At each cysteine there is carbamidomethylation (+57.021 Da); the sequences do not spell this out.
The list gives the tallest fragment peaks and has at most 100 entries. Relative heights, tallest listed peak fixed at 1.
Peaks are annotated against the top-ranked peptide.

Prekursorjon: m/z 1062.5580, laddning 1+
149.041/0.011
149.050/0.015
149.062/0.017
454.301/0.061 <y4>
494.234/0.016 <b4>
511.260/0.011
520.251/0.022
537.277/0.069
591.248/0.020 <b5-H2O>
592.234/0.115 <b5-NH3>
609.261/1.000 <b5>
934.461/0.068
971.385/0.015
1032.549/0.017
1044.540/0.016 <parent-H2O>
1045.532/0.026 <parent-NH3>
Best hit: RSYSDPPLK
Chance of being right: 0.90
Competing matches: -
Modifications: none; Theoretical neutral mass: 1061.5506 Da; Error: +0.2 ppm; Bond coverage: 2 of 8; Taxon: Homo sapiens

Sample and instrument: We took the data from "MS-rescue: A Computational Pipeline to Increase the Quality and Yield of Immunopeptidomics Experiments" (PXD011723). The sample under study is from Homo sapiens. The sample: strain: Jurkat; material: cells; health: T-cell acute lymphoblastic leukemia; treatment: lysis with sodium deoxycholate; dose: 0.25% (w/v); extract: HLA class I immunoprecipitation (W6/32); fraction: pooled odd fractions. Peptides analyzed as is, no protease digest. The mass spectrometer used for acquisition was Orbitrap Fusion Lumos.